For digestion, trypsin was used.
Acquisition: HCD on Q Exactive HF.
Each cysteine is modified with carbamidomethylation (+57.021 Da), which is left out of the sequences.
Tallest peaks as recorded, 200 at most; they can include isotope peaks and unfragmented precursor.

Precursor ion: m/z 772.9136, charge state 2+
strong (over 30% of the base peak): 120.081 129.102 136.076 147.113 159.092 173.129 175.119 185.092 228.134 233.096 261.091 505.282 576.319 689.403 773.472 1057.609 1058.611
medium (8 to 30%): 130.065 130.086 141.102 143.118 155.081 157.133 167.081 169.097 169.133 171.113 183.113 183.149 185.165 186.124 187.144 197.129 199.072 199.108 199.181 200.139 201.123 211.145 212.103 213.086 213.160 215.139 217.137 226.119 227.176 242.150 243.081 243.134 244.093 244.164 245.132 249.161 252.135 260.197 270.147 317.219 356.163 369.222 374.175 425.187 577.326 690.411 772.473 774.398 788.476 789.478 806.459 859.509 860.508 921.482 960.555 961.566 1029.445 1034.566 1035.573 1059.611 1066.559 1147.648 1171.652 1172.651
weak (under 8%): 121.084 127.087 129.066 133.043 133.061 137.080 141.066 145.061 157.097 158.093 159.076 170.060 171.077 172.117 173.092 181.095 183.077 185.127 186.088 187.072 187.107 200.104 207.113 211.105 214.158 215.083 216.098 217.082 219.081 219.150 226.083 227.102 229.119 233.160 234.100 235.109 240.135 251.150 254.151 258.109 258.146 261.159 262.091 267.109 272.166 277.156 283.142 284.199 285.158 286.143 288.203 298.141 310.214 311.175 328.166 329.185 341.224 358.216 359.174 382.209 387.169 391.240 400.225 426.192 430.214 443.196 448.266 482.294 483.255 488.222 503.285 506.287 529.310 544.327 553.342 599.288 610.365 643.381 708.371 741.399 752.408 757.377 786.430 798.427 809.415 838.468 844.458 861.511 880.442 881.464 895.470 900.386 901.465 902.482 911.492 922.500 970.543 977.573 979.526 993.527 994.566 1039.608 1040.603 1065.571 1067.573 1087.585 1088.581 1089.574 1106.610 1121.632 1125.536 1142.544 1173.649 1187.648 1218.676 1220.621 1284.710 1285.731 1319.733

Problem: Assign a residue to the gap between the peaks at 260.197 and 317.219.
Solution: With a residue mass of 57.021, glycine (G) matches the gap of 57.022.

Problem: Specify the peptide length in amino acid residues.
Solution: It has 15 residues.

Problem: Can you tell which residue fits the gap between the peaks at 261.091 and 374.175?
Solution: A residue mass of 113.084, that of leucine or isoleucine (L/I), matches the observed gap of 113.084.

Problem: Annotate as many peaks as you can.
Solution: 129.102 = y(1)-H2O, 130.086 = y(1)-NH3, 147.113 = y(1), 233.096 = a(2), 234.100 = a(2) M+1, 242.150 = int(IAG), 243.081 = b(2)-H2O, 252.135 = int(PTA-H2O), 260.197 = y(2), 261.091 = b(2), 262.091 = b(2) M+1, 270.147 = int(PTA), 284.199 = int(AVI), 317.219 = y(3), 356.163 = b(3)-H2O, 359.174 = int(MLN), 374.175 = b(3), 488.222 = b(4), 505.282 = y(5), 506.287 = y(5) M+1, 529.310 = y(11)++, 576.319 = y(6), 577.326 = y(6) M+1, 689.403 = y(7), 690.411 = y(7) M+1, 788.476 = y(8), 789.478 = y(8) M+1, 859.509 = y(9), 860.508 = y(9) M+1, 861.511 = y(9) M+2, 960.555 = y(10), 961.566 = y(10) M+1, 1039.608 = y(11)-H2O, 1040.603 = y(11)-H2O M+1, 1057.609 = y(11), 1058.611 = y(11) M+1, 1059.611 = y(11) M+2, 1171.652 = y(12), 1172.651 = y(12) M+1, 1173.649 = y(12) M+2

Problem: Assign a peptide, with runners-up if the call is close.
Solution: EMLNPTAVIAGMGLK
How sure: 99%
Next best: none

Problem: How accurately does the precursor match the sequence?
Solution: Theoretical m/z = 772.9124, thus error = +1.6 ppm.

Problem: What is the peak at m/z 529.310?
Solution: m/z 529.310, ion y(11)++, the last 11 residues (PTAVIAGMGLK), charge 2+.

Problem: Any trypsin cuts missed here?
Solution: No missed sites.